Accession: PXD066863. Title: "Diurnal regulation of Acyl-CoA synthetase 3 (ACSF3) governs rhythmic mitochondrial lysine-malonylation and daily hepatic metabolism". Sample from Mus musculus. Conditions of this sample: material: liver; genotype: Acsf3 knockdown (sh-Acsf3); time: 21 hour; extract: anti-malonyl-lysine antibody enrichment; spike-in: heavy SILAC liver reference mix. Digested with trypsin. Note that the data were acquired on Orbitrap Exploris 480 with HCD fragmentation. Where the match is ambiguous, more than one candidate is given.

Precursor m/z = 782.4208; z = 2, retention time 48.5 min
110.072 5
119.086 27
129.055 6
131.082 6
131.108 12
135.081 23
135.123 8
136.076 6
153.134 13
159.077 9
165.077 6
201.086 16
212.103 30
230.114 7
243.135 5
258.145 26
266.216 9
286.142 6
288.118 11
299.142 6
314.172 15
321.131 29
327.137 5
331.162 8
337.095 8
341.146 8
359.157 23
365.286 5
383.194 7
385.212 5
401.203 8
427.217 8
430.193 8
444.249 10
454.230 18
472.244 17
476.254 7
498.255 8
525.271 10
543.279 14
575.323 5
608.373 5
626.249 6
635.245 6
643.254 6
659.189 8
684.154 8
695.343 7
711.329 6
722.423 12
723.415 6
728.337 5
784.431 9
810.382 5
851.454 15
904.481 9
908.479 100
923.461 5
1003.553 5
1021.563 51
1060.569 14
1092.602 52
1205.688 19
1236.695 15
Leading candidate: ASAELALGENNEVLK[Label:13C(6)]
Estimated confidence: 99%
Chemical formula: C60[13C]6H112N18O25 | Bond coverage: 12 of 14 | Protein match: Aspartate aminotransferase, mitochondrial (Got2, P05202) | Protein positions: 108-122 | Protein's organism: Mus musculus | Observed mass: 1562.827 Da | Order not shown by the fragments: A1-S2, N11-E12
Fragment matches:
131.082 a2
135.123 y1-H2O
153.134 y1
159.077 b2
201.086 internal AE
212.103 b3-H2O
230.114 b3
243.135 internal EL
266.216 y2
288.118 internal SAE
314.172 internal AEL
331.162 a4
341.146 b4-H2O
359.157 b4
365.286 y3
385.212 internal AELA
401.203 internal SAEL
444.249 a5
454.230 b5-H2O
472.244 b5
525.271 b6-H2O
543.279 b6
608.373 y5
722.423 y6
851.454 y7
908.479 y8
1003.553 y9-H2O
1021.563 y9
1092.602 y10
1205.688 y11